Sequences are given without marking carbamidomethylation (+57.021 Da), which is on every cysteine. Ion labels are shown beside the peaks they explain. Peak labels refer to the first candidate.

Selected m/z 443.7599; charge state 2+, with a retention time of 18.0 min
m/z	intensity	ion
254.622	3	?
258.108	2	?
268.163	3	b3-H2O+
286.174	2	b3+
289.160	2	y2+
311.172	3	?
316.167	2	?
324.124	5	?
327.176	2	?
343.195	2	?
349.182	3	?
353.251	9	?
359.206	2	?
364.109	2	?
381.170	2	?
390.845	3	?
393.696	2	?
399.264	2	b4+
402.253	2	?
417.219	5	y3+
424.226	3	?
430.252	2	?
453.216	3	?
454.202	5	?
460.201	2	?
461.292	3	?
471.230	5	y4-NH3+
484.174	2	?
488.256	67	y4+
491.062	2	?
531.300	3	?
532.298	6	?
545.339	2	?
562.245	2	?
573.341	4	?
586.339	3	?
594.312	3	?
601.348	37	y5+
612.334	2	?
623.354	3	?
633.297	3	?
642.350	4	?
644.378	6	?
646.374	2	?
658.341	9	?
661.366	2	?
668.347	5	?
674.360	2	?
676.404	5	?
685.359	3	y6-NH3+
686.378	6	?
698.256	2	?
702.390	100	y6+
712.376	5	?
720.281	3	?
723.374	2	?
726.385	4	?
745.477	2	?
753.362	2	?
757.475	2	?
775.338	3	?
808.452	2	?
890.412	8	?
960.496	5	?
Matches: {"ALTIAQNR": 0.99}
PTMs: none | Theoretical neutral mass: 885.5032 Da | Error: +2.3 ppm | Bonds covered: 5 of 7 | Observed mass: 885.505 Da | Specificity: one end was not made by the enzyme

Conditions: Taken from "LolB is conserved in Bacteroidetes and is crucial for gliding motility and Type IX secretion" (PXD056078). Taxon: Flavobacterium johnsoniae. Enzyme: trypsin. Note that the instrument was timsTOF Pro.